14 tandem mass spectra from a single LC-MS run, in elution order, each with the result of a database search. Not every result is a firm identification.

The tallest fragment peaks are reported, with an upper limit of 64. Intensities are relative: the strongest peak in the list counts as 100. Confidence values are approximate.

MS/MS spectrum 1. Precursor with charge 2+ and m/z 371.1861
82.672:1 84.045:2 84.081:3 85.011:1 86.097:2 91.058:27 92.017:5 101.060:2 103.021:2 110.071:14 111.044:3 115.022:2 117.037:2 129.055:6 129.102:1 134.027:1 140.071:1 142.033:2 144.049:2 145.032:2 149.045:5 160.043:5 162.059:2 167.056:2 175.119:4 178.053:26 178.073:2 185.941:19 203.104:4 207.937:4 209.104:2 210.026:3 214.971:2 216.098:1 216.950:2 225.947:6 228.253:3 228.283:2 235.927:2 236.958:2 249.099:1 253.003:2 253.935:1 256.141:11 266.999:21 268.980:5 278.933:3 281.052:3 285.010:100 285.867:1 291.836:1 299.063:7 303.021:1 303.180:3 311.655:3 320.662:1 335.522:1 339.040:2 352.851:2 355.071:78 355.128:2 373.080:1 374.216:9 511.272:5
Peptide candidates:
1. TEHAAGR (0.75)
Assigned peaks: 110.071 is immonium H, 256.141 is y(5)++, 374.216 is y(4), 511.272 is y(5), 203.104 is a(2), 175.119 is y(1), 303.180 is y(3), 311.655 is y(6)-H2O++, 84.045 is immonium E-H2O, 320.662 is y(6)++

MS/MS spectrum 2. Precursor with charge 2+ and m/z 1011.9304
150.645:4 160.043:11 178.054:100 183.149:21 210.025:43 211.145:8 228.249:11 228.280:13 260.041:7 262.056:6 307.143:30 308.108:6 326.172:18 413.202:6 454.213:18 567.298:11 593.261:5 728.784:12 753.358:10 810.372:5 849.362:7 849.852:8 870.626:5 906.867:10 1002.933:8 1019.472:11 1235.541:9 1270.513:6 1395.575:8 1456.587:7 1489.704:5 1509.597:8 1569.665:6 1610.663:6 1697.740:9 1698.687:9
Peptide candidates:
1. PLDSTNC(+57.02)SEHEGELFC(+57.02)K (0.99)
Modifications: carbamidomethylation on C7 and carbamidomethylation on C16
Assigned peaks: 307.143 is y(2), 183.149 is a(2), 454.213 is y(3), 326.172 is b(3), 728.784 is b(13)++, 1019.472 is y(8), 567.298 is y(4), 906.867 is y(15)++, 753.358 is y(6), 1235.541 is y(10), 1698.687 is b(15)-H2O, 849.852 is b(15)-H2O++, 1002.933 is prec-H2O++, 1509.597 is y(12), 211.145 is b(2), 1395.575 is y(11), 849.362 is y(14)++, 1456.587 is b(13), 1569.665 is b(14), 413.202 is b(4), 1270.513 is b(11), 1610.663 is y(13), 308.108 is internal FC(+57.02)

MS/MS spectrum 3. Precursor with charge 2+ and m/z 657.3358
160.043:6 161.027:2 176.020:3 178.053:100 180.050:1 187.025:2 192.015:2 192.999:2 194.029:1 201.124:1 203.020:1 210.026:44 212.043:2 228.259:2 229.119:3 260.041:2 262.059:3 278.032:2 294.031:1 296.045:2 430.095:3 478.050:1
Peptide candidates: unidentified

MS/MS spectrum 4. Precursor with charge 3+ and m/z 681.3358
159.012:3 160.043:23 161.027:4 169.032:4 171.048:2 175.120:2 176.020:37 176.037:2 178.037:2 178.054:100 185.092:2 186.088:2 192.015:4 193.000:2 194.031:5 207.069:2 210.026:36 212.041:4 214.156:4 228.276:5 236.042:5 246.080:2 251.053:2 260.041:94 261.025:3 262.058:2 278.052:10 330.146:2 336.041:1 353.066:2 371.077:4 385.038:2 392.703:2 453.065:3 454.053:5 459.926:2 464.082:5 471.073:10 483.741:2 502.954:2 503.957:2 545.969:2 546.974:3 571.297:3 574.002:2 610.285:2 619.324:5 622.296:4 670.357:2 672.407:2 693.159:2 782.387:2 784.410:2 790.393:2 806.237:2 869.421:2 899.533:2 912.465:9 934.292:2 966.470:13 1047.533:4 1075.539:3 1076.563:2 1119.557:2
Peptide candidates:
1. RTGANAVNAGYPSYPSYPR selected as M+1 (0.90)
Modifications: none
Assigned peaks: 966.470 is y(8), 912.465 is b(10), 619.324 is y(5), 1047.533 is a(11), 1075.539 is b(11), 571.297 is b(6), 782.387 is y(6), 784.410 is b(8), 869.421 is y(7), 483.741 is y(8)++, 670.357 is b(7), 175.120 is y(1), 392.703 is b(8)++

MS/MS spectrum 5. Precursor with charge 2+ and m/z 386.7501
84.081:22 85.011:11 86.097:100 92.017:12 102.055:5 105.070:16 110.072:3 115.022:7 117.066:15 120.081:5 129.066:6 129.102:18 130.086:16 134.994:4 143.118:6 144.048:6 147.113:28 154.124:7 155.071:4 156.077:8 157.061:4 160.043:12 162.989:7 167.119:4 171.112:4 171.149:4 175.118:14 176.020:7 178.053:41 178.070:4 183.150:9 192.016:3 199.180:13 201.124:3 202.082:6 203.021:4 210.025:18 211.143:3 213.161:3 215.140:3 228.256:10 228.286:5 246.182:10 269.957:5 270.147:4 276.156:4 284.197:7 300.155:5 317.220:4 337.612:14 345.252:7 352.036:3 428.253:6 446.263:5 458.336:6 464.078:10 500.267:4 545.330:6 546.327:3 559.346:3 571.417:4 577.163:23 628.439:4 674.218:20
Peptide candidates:
1. (+57.02)-SGLIVVK (0.85)
Modifications: carbamidomethylation on the N-terminus
Assigned peaks: 86.097 is immonium L/I, 147.113 is y(1), 84.081 is immonium K-NH3, 129.102 is y(1)-H2O, 130.086 is y(1)-NH3, 117.066 is a(1), 246.182 is y(2), 345.252 is y(3), 284.197 is internal GLI, 202.082 is b(2), 458.336 is y(4), 428.253 is b(4), 628.439 is y(6), 571.417 is y(5)

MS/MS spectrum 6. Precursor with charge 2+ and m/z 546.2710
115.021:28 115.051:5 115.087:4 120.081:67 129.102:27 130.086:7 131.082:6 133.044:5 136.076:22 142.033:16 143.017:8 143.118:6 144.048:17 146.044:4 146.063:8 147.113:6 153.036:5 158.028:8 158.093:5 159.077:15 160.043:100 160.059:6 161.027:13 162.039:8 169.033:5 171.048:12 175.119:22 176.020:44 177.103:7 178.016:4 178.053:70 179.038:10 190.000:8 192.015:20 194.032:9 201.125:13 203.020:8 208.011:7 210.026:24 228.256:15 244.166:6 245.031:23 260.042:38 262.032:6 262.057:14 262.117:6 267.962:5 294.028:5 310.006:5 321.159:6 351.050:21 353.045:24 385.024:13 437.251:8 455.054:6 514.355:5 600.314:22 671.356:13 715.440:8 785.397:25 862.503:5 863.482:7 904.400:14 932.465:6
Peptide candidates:
1. TGFNAYVYR selected as M+1 (0.99)
Modifications: none
Assigned peaks: 120.081 is immonium F, 785.397 is y(6), 136.076 is immonium Y, 175.119 is y(1), 600.314 is y(4), 159.077 is b(2), 671.356 is y(5), 437.251 is y(3), 321.159 is y(2)-NH3, 131.082 is a(2), 932.465 is y(7), 158.093 is y(1)-NH3

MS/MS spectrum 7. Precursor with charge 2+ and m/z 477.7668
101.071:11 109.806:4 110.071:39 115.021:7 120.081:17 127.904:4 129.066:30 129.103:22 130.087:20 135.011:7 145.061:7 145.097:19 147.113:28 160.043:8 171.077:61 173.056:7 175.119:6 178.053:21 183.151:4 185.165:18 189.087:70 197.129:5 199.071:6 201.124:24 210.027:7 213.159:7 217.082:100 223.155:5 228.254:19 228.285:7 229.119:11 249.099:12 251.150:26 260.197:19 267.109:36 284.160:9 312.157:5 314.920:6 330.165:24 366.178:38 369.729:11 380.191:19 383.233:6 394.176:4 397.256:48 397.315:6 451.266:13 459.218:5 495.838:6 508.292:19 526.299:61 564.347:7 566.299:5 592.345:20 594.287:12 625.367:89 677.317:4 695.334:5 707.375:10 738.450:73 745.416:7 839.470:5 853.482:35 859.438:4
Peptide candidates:
1. TDLVEHLK (0.99)
Modifications: none
Termini: one end was not made by the enzyme
Assigned peaks: 217.082 is b(2), 625.367 is y(5), 738.450 is y(6), 189.087 is a(2), 526.299 is y(4), 397.256 is y(3), 110.071 is immonium H, 366.178 is internal VEH, 267.109 is internal EH, 853.482 is y(7), 147.113 is y(1), 251.150 is internal HL, 201.124 is internal DL-CO, 330.165 is b(3), 129.103 is y(1)-H2O, 130.087 is y(1)-NH3, 508.292 is y(4)-H2O, 380.191 is internal EHL, 260.197 is y(2), 185.165 is internal LV-CO, 249.099 is internal EH-H2O, 229.119 is internal DL, 369.729 is y(6)++, 213.159 is internal LV, 199.071 is b(2)-H2O, 312.157 is b(3)-H2O, 695.334 is b(6), 223.155 is internal HL-CO

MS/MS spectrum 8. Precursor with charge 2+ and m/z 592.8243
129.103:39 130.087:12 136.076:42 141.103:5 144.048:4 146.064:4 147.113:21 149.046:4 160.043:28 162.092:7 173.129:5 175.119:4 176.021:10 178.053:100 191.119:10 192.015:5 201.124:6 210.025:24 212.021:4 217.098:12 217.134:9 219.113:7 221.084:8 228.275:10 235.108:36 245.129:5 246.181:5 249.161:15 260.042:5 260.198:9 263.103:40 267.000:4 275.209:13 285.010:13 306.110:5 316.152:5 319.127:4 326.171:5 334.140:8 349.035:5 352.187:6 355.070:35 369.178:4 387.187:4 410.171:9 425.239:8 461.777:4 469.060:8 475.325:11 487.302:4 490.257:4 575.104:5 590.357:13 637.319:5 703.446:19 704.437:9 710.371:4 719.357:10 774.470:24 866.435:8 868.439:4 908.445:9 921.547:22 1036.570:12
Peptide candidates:
1. FDFALDSLKK selected as M+1 (0.99)
Modifications: none
Assigned peaks: 263.103 is b(2), 129.103 is y(1)-H2O, 235.108 is a(2), 774.470 is y(7), 921.547 is y(8), 147.113 is y(1), 703.446 is y(6), 590.357 is y(5), 275.209 is y(2), 130.087 is y(1)-NH3, 1036.570 is y(9), 475.325 is y(4), 410.171 is b(3), 334.140 is internal DFA, 316.152 is internal LDS, 387.187 is internal ALDS

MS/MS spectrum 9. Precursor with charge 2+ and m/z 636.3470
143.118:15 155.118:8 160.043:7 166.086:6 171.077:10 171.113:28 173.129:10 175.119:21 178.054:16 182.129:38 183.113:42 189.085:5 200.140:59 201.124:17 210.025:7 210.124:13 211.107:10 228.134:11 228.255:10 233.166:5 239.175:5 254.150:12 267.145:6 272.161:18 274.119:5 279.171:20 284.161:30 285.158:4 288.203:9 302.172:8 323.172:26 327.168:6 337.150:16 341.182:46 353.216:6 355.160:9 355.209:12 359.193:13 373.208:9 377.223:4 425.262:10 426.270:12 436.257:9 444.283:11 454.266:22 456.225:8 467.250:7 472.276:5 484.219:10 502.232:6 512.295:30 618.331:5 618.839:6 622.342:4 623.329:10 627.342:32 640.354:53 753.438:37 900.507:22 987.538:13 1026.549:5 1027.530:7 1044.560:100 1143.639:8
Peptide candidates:
1. QVGSFIQSHLR (0.99)
Modifications: none
Termini: one end was not made by the enzyme
Assigned peaks: 1044.560 is y(9), 200.140 is a(2), 640.354 is y(5), 753.438 is y(6), 627.342 is prec-H2O++, 512.295 is y(4), 900.507 is y(7), 175.119 is y(1), 987.538 is y(8), 210.124 is b(2)-H2O, 228.134 is b(2), 211.107 is b(2)-NH3, 623.329 is y(5)-NH3, 425.262 is y(3), 288.203 is y(2), 355.160 is b(4)-NH3, 1143.639 is y(10), 1027.530 is y(9)-NH3, 502.232 is b(5)-NH3, 267.145 is b(3)-H2O, 1026.549 is y(9)-H2O, 622.342 is y(5)-H2O, 285.158 is b(3), 377.223 is y(6)++

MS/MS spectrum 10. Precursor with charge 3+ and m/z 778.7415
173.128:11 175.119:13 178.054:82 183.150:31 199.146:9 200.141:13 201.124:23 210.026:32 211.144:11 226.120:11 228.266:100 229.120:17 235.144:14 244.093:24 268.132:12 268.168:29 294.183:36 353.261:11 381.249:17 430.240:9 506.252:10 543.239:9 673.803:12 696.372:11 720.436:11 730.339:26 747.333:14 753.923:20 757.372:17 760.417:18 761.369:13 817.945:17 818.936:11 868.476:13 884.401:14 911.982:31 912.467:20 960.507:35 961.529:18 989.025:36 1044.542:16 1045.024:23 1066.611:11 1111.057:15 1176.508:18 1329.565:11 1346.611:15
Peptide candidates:
1. LDQGPSTQVTVTRDDAIELFK selected as M+1 (0.90)
Modifications: none
Assigned peaks: 294.183 is y(2), 989.025 is y(18)++, 960.507 is y(17)++, 911.982 is y(16)++, 201.124 is a(2), 753.923 is y(13)++, 817.945 is y(14)++, 229.120 is b(2), 1044.542 is y(19)-NH3++, 868.476 is y(15)++, 720.436 is y(6)

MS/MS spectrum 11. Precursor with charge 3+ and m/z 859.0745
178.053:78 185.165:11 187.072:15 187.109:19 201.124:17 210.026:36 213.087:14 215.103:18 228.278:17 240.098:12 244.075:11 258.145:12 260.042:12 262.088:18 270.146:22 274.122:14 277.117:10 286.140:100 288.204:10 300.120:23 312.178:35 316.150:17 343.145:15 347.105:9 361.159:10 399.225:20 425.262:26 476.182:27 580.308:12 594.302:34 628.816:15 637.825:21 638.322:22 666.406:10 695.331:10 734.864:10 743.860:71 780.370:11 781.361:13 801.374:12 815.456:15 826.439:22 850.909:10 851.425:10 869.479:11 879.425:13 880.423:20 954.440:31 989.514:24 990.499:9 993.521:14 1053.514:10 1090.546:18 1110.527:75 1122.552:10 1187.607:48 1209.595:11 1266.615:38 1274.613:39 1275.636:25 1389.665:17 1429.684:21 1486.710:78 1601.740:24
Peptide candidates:
1. ADVLC(+57.02)TVDVDPDSPTYC(+57.02)QIIHR selected as M+1 (0.99)
Modifications: carbamidomethylation on C5 and carbamidomethylation on C17
Assigned peaks: 286.140 is b(3), 1486.710 is y(12), 743.860 is y(12)++, 1187.607 is y(9), 1274.613 is y(10), 312.178 is y(2), 594.302 is y(9)++, 476.182 is internal C(+57.02)TVD, 425.262 is y(3), 1601.740 is y(13), 989.514 is y(7), 300.120 is internal PDS, 826.439 is y(6), 638.322 is y(10)++ M+1, 637.825 is y(10)++, 399.225 is b(4), 187.109 is internal DV-CO, 1090.546 is y(8), 262.088 is internal C(+57.02)T, 215.103 is internal DV, 316.150 is internal TVD, 1389.665 is y(11), 201.124 is internal TV, 187.072 is b(2), 628.816 is y(10)-H2O++, 213.087 is internal DP, 274.122 is internal LC(+57.02), 801.374 is y(13)++, 258.145 is a(3), 244.075 is internal C(+57.02)T-H2O, 850.909 is y(14)++, 666.406 is y(5), 734.864 is y(12)-H2O++, 695.331 is y(11)++

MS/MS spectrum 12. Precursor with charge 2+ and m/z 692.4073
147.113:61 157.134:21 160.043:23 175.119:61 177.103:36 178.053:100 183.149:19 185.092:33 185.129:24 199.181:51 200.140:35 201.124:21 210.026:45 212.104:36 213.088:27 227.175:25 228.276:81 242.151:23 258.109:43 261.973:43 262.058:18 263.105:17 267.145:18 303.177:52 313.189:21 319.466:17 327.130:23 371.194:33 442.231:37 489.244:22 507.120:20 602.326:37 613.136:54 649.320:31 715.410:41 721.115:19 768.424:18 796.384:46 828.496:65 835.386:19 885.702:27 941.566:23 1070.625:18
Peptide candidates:
1. ALQEIILLADQR selected as M+1 (0.99)
Modifications: none
Assigned peaks: 828.496 is y(7), 175.119 is y(1), 303.177 is y(2), 715.410 is y(6), 602.326 is y(5), 442.231 is b(4), 371.194 is internal LQE, 185.129 is b(2), 941.566 is y(8), 489.244 is y(4), 157.134 is a(2), 313.189 is b(3), 1070.625 is y(9)

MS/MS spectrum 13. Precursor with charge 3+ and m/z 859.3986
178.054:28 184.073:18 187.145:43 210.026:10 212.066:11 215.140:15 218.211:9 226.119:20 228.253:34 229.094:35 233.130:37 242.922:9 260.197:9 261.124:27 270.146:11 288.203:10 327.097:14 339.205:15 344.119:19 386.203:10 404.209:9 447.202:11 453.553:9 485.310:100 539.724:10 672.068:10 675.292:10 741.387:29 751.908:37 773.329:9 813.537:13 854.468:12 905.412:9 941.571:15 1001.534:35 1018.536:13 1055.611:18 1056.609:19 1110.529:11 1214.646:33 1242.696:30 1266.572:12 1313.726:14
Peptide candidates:
1. NNDADC(+57.02)SNLEEVNVFLSHLEQK selected as M+1 (0.90)
Modifications: carbamidomethylation on C6
Assigned peaks: 229.094 is b(2), 1001.534 is y(8), 1214.646 is y(10), 741.387 is y(6), 344.119 is b(3), 1313.726 is y(11), 327.097 is b(3)-NH3, 854.468 is y(7), 212.066 is b(2)-NH3, 386.203 is y(3)-H2O, 404.209 is y(3)

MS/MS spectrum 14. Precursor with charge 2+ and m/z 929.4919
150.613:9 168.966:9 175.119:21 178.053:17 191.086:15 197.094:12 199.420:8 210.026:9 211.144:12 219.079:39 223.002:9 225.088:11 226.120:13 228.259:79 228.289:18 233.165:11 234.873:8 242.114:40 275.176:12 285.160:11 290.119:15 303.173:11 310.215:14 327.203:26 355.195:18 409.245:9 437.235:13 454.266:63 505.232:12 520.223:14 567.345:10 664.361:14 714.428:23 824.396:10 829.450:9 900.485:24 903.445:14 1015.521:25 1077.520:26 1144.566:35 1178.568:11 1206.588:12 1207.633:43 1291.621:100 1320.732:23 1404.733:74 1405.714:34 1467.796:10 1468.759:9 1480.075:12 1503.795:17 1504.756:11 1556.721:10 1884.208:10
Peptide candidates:
1. (+57.02)-SPLVIFEDADLQQAVR (0.45)
Assigned peaks: 1291.621 is y(11), 1404.733 is y(12), 454.266 is b(4), 242.114 is b(2), 1144.566 is b(10), 327.203 is a(3), 1015.521 is y(9), 900.485 is y(8), 714.428 is b(6), 175.119 is y(1), 355.195 is b(3), 1503.795 is y(13), 310.215 is internal PLV, 211.144 is internal PL, 505.232 is internal IFED, 567.345 is b(5), 829.450 is y(7)

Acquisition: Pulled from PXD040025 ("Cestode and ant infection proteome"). The material is from Temnothorax nylanderi. The study asks how the cestode Anomotaenia brevis changes its ant intermediate host Temnothorax nylanderi, which lives longer and changes behaviour and colour when infected. Haemolymph proteomes of infected ants and uninfected ants were compared to find parasite-secreted proteins and shifts in host proteins. Haemolymph in ammonium bicarbonate, reduced (DTT), alkylated (iodoacetamide), LysC/trypsin digested, C18 StageTip; nanoLC 50 cm C18, 90 min gradient, Orbitrap Exploris 480 Top20 DDA with HCD. The peptides come from proteins digested with trypsin. The data were collected using HCD fragmentation.